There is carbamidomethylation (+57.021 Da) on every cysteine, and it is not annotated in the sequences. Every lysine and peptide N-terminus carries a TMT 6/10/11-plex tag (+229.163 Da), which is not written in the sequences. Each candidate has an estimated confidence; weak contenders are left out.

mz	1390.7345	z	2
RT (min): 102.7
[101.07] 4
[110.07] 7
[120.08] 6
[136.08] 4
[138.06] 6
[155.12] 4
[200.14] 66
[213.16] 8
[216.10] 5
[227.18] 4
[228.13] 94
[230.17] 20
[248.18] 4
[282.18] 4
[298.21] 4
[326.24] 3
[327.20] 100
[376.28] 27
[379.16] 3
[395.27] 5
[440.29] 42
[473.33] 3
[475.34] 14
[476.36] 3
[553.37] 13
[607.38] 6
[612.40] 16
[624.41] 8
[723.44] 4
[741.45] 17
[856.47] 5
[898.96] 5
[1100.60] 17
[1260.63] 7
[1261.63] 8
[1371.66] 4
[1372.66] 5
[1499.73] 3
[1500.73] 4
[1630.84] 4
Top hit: VLIAFSQYLQQCPFDEHVK
ID confidence: 90%
Alternative assignments: none
Modified residues: only the fixed ones; Theoretical neutral mass: 2779.4773 Da; Precursor mass error: -8.2 ppm; Source protein: Albumin (ALB, P02769); Protein's organism: Bos taurus; Measured neutral mass: 2779.454 Da; Specificity: one end was not made by the enzyme
Fragment assignments: 376.28 -> y_1, 475.34 -> y_2, 612.40 -> y_3, 741.45 -> y_4, 856.47 -> y_5, 1100.60 -> y_7, 1260.63 -> y_8, 723.44 -> y_4-H2O, 1371.66 -> y_9-NH3, 1499.73 -> y_10-NH3, 298.21 -> internal LIA, 379.16 -> internal SQY, 101.07 -> imm. Q, 110.07 -> imm. H, 120.08 -> imm. F, 136.08 -> imm. Y, 230.17 -> cleaved tag, 1261.63 -> y_8 M+1, 1372.66 -> y_9-NH3 M+1, 1500.73 -> y_10-NH3 M+1

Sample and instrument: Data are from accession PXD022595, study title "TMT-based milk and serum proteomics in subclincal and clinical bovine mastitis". The specimen is from Bos taurus. BCA protein assay; 35 µg protein reduced (DTT), alkylated (IAA), acetone-precipitated, trypsin-digested; TMT sixplex labelling with pooled internal standard; DDA LC-MS/MS on Q Exactive. Sample details: material: serum. Digestion enzyme: trypsin. Run on Q Exactive.